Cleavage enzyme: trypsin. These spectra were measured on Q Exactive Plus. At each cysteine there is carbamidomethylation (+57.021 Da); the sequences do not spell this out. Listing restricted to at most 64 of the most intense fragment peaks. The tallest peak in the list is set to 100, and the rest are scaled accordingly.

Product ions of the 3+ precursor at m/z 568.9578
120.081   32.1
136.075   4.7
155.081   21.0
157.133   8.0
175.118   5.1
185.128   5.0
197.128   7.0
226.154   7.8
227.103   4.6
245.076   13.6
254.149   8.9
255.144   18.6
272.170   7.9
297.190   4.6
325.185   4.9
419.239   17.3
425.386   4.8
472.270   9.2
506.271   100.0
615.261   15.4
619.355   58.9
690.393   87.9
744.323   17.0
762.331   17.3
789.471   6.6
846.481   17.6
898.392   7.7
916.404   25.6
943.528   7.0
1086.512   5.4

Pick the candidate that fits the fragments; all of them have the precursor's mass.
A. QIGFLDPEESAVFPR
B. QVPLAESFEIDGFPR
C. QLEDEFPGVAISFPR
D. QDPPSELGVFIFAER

Option C, QLEDEFPGVAISFPR.

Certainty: 0.99
Ion assignments:
120.081	Imm-F
155.081	PG internal
157.133	AI-CO internal
175.118	y1
185.128	AI internal
245.076	ED internal
254.149	PGV internal
255.144	y2-NH3
272.170	y2
325.185	PGVA internal
419.239	y3
472.270	y9²⁺
506.271	y4
615.261	b5
619.355	y5
690.393	y6
744.323	b6-H2O
762.331	b6
846.481	y8
898.392	b8-H2O
916.404	b8
943.528	y9
1086.512	b10